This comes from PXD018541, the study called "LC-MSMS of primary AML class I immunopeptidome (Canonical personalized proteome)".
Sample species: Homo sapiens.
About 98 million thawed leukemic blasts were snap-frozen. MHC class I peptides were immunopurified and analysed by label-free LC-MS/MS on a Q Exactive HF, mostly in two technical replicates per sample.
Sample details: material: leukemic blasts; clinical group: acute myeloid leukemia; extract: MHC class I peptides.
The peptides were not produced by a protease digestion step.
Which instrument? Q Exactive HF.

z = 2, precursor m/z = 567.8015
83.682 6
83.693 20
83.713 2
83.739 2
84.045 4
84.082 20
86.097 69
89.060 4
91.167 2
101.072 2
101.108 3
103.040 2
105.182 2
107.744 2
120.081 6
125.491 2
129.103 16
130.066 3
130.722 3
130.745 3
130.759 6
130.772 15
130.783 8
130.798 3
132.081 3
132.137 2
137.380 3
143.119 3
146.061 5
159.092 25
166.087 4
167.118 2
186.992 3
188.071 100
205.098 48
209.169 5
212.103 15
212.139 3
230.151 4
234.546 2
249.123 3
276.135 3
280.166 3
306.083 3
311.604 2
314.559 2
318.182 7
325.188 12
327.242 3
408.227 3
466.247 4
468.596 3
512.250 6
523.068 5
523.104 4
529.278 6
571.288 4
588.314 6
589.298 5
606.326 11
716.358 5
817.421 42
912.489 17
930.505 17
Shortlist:
#1 KTFQTPNLW, 0.99
Modifications: none
Calculated monoisotopic mass: 1133.5869 Da
Matched intensity: 54%
Bond coverage: 4 of 8
Source protein: Nicotinamide/nicotinic acid mononucleotide adenylyltransferase 3 (NMNAT3, Q96T66)
Residues whose order the peaks leave open: K1-T2, F3-T5, P6-N7
Marked peaks:
mz,ion
86.097,immonium L/I
205.098,y(1)
817.421,b(7)
159.092,immonium W
84.082,immonium K-NH3
912.489,b(8)-H2O
930.505,b(8)
212.103,int(PN)
325.188,int(PNL)
606.326,b(5)
318.182,y(2)
529.278,y(4)
512.250,y(4)-NH3
588.314,b(5)-H2O
120.081,immonium F
589.298,b(5)-NH3
230.151,b(2)
84.045,immonium Q-NH3
249.123,int(TF)
276.135,int(FQ)
212.139,b(2)-H2O
101.108,a(1)
101.072,immonium Q